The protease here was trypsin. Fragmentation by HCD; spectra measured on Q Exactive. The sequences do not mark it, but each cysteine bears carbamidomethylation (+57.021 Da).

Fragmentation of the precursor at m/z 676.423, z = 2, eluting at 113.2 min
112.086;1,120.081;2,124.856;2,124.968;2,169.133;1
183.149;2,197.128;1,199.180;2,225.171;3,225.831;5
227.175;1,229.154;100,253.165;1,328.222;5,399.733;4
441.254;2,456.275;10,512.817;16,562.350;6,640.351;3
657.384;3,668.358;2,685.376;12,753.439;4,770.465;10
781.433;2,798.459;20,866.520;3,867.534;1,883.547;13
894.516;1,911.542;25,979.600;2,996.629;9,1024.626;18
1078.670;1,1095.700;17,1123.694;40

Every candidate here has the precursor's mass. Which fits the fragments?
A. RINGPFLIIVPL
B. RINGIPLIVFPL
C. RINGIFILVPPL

A fits best.

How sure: very strong
Interpreted peaks: 112.086 = immonium R-NH3 | 120.081 = immonium F | 169.133 = internal VP-CO | 197.128 = internal VP | 199.180 = internal LI-CO | 227.175 = internal LI | 229.154 = y2 | 253.165 = b2-NH3 | 328.222 = y3 | 399.733 = b7 2+ | 441.254 = b4 | 456.275 = b8 2+ | 512.817 = b9 2+ | 562.350 = b10 2+ | 657.384 = a6 | 685.376 = b6 | 770.465 = a7 | 781.433 = b7-NH3 | 798.459 = b7 | 883.547 = a8 | 894.516 = b8-NH3 | 911.542 = b8 | 996.629 = a9 | 1024.626 = b9 | 1095.700 = a10 | 1123.694 = b10